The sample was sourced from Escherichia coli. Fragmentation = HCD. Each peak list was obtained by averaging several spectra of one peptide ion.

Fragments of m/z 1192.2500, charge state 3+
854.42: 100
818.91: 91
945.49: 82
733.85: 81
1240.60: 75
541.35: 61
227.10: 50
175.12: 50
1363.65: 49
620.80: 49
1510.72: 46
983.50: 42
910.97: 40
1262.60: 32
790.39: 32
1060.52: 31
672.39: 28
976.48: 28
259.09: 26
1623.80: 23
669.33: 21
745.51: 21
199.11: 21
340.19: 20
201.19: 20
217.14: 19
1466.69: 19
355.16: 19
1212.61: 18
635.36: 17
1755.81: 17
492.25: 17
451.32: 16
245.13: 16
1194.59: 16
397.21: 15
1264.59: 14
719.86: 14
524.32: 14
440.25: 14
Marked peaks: 175.12 y1, 199.11 int EP-CO, 217.14 int IM-CO, 227.10 int EP, 245.13 int IM, 340.19 int PEI, 355.16 int AGEP, 397.21 int PEIG, 492.25 b5^2, 524.32 y5-NH3, 541.35 y5, 620.80 b8^2, 669.33 b9^2, 672.39 y6, 733.85 b10^2, 790.39 b11^2, 818.91 b12^2, 854.42 b13^2, 910.97 b14^2, 945.49 y9, 976.48 b15^2, 983.50 b5, 1060.52 y10, 1212.61 a8, 1240.60 b8, 1262.60 y12, 1363.65 y13, 1466.69 b10, 1510.72 y14, 1623.80 y15
Peptide call: (itraq8)-REFMDAGEPEIGAIMLFTAMDGSEMPGVIR
Match confidence: 0.99
Modifications: an iTRAQ 8-plex tag on the N-terminus
Formula: C148[13C]7H248N39[15N]O48S4
Monoisotopic mass: 3573.7283 Da
From protein: FKBP-type 16 kDa peptidyl-prolyl cis-trans isomerase (fkpB, P0AEM0)
Order not shown by the fragments: R1-D5, A6-E8, A19-M20, G22-E24, P26-I29